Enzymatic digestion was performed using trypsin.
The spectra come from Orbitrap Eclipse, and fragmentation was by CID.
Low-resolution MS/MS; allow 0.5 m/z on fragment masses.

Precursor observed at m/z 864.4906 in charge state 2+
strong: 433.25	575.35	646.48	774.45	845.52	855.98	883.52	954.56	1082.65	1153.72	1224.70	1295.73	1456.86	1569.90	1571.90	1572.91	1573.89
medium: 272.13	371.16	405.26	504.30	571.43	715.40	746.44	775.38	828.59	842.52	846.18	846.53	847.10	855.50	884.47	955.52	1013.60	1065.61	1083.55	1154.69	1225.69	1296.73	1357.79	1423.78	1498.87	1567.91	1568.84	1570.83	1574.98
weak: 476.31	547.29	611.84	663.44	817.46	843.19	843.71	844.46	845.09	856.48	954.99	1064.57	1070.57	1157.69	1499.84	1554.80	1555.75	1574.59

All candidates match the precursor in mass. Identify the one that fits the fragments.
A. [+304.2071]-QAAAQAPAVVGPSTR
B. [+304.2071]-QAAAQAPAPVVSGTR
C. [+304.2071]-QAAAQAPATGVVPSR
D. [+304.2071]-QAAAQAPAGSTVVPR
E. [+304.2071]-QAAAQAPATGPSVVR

Choice D ([+304.2071]-QAAAQAPAGSTVVPR). Matching b and y ions: 14 for A, 14 for B, 14 for C, 21 for D and 14 for E.

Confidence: confident, 99%
Assigned peaks:
y2 272.13
y3 371.16
a1 405.26
b1 433.25
a2 476.31
b2 504.30
a3 547.29
y5 571.43
b3 575.35
b4 646.48
y7 715.40
a5 746.44
b5 774.45
b5 isotope 775.38
a6 817.46
b6-NH3 828.59
b6 845.52
parent-H2O^2 855.98
y9 883.52
y9 isotope 884.47
y10 954.56
b8 1013.60
y11-H2O 1064.57
y11-NH3 1065.61
b9 1070.57
y11 1082.65
y11 isotope 1083.55
y12 1153.72
y12 isotope 1154.69
b10 1157.69
y13 1224.70
y13 isotope 1225.69
y14 1295.73
y14 isotope 1296.73
b12 1357.79
b13 1456.86